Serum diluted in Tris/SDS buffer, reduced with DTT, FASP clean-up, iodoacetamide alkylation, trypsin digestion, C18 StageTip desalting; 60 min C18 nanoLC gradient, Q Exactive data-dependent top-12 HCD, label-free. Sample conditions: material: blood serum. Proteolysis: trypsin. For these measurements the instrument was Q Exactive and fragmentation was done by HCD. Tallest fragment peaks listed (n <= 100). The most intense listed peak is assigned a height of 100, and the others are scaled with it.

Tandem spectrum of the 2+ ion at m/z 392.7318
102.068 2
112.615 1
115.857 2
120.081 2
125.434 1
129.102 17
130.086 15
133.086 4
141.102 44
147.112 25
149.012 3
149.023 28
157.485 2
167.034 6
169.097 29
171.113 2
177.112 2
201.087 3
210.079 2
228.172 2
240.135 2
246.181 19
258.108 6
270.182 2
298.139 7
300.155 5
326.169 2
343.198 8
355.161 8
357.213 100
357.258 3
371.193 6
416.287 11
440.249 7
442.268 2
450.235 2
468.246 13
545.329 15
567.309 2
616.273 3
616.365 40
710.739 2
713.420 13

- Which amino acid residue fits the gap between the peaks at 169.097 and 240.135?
  The step is 71.038; alanine (A) has residue mass 71.037 and matches it.

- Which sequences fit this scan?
  APAEGIVK
Conf.: high
Could also be: -

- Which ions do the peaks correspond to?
  147.112 y1 +K, 246.181 y2 +V, 416.287 y4 +GI, 545.329 y5 +E, 616.365 y6 +A, 713.420 y7 +P, 357.213 y7++, 169.097 b2 +AP, 240.135 b3 +A, 129.102 y1-H2O, 130.086 y1-NH3, 228.172 y2-H2O, 141.102 a2, 171.113 GI internal, 201.087 AE internal, 258.108 AEG internal, 270.182 GIV internal, 298.139 PAE internal, 300.155 EGI internal, 355.161 PAEG internal, 371.193 AEGI internal, 468.246 PAEGI internal, 567.309 PAEGIV internal

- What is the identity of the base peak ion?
  It is y7++ at m/z 357.213: the last 7 residues (PAEGIVK), charge 2+.